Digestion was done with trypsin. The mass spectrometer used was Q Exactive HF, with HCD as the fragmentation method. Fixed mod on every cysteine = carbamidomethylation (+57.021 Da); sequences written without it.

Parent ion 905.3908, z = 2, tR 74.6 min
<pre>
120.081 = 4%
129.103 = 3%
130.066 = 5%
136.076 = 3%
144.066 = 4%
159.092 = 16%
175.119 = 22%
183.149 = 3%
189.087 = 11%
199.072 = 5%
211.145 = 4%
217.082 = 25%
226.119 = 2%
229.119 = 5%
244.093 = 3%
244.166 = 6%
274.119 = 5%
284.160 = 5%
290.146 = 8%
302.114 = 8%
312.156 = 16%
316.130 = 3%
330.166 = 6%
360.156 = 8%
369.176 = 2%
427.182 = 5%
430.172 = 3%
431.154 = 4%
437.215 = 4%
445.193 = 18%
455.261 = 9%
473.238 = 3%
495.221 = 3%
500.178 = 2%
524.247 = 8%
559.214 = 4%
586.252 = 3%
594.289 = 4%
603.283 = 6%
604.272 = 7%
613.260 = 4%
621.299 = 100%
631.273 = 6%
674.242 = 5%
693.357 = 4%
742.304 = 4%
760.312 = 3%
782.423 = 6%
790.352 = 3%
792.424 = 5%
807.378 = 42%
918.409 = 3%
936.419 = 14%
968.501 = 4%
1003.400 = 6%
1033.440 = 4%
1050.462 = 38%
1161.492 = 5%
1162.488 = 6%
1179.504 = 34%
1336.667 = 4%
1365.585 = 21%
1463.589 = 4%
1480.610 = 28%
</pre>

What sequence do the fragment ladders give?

With m/z 905.3908 and charge 2+, the precursor has a neutral mass of 1808.767 Da.

Take water plus a proton (19.018) as the start and read the y series from the C-terminus:
y1 175.119: +156.101 = R
y2 290.146: +115.027 = D
y3 437.215: +147.069 = F
y4 524.247: +87.032 = S
y5 621.299: +97.052 = P
y6 807.378: +186.079 = W
y7 936.419: +129.041 = E
y8 1050.462: +114.043 = N
y9 1179.504: +129.042 = E
y10 1365.585: +186.081 = W
y11 1480.610: +115.025 = D
What is left from the last y ion to MH+: 329.16 = an unread stretch

Reading the b ions from the N-terminus, with a proton (1.007) as the start:
b2 217.082: +216.075 = a gap, perhaps D + T, or E + S
b3 330.166: +113.084 = L/I
b4 445.193: +115.027 = D
b5 631.273: +186.080 = W
b6 760.312: +129.039 = E
b8 1003.400: +243.088 = a gap, perhaps D + Q, or E + N, or G + W

Together the steps give {216.075}LDWENEWPSFDR, with each open stretch written as its mass. L = Leu or Ile.

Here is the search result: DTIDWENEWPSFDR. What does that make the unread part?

DT accounts for the 216.075 gap (calc. 216.075).
Calculated mass 1808.764 Da; observed 1808.767 Da.

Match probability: 99%
Fragment ions:
* 120.081 = Imm-F
* 159.092 = Imm-W
* 175.119 = y1
* 189.087 = a2
* 199.072 = b2-H2O
* 217.082 = b2
* 229.119 = internal-ID
* 244.093 = internal-EN
* 274.119 = internal-DW-CO
* 290.146 = y2
* 302.114 = internal-DW
* 312.156 = b3-H2O
* 316.130 = internal-WE
* 330.166 = b3
* 427.182 = b4-H2O
* 430.172 = internal-WEN
* 431.154 = internal-DWE
* 437.215 = y3
* 445.193 = b4
* 524.247 = y4
* 559.214 = internal-WENE
* 603.283 = y5-H2O
* 604.272 = y5-NH3
* 613.260 = b5-H2O
* 621.299 = y5
* 631.273 = b5
* 742.304 = b6-H2O
* 760.312 = b6
* 790.352 = y6-NH3
* 807.378 = y6
* 918.409 = y7-H2O
* 936.419 = y7
* 1003.400 = b8
* 1033.440 = y8-NH3
* 1050.462 = y8
* 1161.492 = y9-H2O
* 1162.488 = y9-NH3
* 1179.504 = y9
* 1365.585 = y10
* 1463.589 = y11-NH3
* 1480.610 = y11
Probable second peptide in the scan: IPFDPDGVWPMVPNPK [z=2] - b2 211.145, y2 244.166, y4 455.261, b4 473.238, y7 782.423, y8 968.501, y12 1336.667